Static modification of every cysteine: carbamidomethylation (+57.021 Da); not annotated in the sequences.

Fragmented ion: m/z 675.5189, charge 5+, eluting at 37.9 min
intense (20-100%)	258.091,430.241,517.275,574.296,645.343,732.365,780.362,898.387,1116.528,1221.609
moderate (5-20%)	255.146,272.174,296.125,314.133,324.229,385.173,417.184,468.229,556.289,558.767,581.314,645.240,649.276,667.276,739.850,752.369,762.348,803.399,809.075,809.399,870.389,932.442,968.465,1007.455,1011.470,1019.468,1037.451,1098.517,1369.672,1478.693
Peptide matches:
1. MGVESYLPCPLLPSYHCPGVPSEASAGSGTPR (near certain)
PTMs: only the fixed ones
Elemental formula: C146H225N39O47S3
Bonds covered: 15 of 31
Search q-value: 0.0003
Protein: Prolyl hydroxylase EGLN2 (EGLN2, Q96KS0)
Position in protein: 34-65
Measured neutral mass: 3372.558 Da
Residues whose order the peaks leave open: M1-E4, S5-Y6, P8-C9, P10-L12, P13-C17, P18-V20, S25-A26, G29-T30, P31-R32
Fragment ions: y2-17 (255.146), internal PC (258.091), y2 (272.174), internal PSE-18 (296.125), internal PSE (314.133), internal PLL (324.229), internal PSEA (385.173), b4 (417.184), y4 (430.241), internal LPCP (468.229), y5 (517.275), y6-18 (556.289), y12^2+ (558.767), y6 (574.296), internal PCPLL (581.314), b6-18 (649.276), b6 (667.276), y8 (732.365), a7 (752.369), b7-18 (762.348), b7 (780.362), y9 (803.399), y10 (932.442), y20^2+ (1007.455), y11 (1019.468), b9 (1037.451), y12-18 (1098.517), y12 (1116.528), y15 (1369.672)

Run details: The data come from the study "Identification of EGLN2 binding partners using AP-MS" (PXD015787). The analysed material came from Homo sapiens. GST pull-down from cell lysates; proteins reduced, alkylated and trypsin-digested overnight; peptides desalted and analysed by nanoLC-MS/MS on Easy nLC 1000 coupled to Q Exactive HF. Sample details: material: cell lysate GST pull-down; extract: GST affinity purification, tryptic peptides. Peptides were generated by digestion with trypsin. The method of fragmentation was HCD.